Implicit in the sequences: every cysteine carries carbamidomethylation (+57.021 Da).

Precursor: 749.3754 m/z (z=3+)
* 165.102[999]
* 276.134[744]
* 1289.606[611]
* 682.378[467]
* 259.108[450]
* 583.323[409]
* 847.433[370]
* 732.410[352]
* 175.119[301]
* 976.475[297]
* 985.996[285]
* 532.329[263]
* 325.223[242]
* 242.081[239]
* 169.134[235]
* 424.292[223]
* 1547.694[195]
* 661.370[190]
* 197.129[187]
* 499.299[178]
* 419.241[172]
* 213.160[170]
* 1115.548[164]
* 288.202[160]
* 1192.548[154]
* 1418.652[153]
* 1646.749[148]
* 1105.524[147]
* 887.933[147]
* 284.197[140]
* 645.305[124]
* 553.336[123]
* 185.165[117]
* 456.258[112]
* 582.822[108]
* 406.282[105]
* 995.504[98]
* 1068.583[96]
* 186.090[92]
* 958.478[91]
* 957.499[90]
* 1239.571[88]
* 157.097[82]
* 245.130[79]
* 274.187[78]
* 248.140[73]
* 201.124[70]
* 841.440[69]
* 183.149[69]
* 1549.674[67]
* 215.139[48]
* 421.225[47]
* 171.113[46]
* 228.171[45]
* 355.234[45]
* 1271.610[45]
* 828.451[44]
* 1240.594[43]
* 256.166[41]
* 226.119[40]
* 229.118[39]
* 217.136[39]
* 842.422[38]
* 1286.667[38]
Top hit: FQPVKVEEPSEEDAELMLR
Reliability: confident
Close rivals: nothing close
Modifications: none | Molecular formula: C98H156N24O34S | Matched intensity: 70% | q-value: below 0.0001 | Source protein: ATP-dependent chaperone protein ClpB (clpB, Q1D2Z9) | Location: 362-380 | Species: Myxococcus xanthus | Observed mass: 2245.104 Da | Order not fixed by the main ion series: F1-Q2, P3-V4
Fragment matches: y1 +R 175.12 | y2 +L 288.20 | y3 +M 419.24 | y4 +L 532.33 | y5 +E 661.37 | y6 +A 732.41 | y7 +D 847.43 | y8 +E 976.48 | y9 +E 1105.52 | y10 +S 1192.55 | y11 +P 1289.61 | y11²⁺ 645.31 | y12 +E 1418.65 | y13 +E 1547.69 | y14 +V 1646.75 | y15²⁺ +K 887.93 | y17²⁺ +PV 986.00 | b2 +FQ 276.13 | b7 828.45 | b8 +E 957.50 | y8-H2O 958.48 | y11-H2O 1271.61 | b2-NH3 259.11 | b5-NH3 583.32 | a2 248.14 | int PV-CO 169.13 | int PV 197.13 | int VE-CO 201.12 | int LM-CO 217.14 | int QP 226.12 | int VK 228.17 | int VE 229.12 | int LM 245.13 | int PVK 325.22 | int PVKV 424.29 | int PVKVE 553.34 | int PVKVEE 682.38

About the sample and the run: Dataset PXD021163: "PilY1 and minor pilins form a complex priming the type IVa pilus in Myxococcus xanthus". The biological material was derived from Myxococcus xanthus DK 1622. Experimental condition: strain: DK1622 derivative. enzyme=trypsin. Acquisition was done on Q Exactive.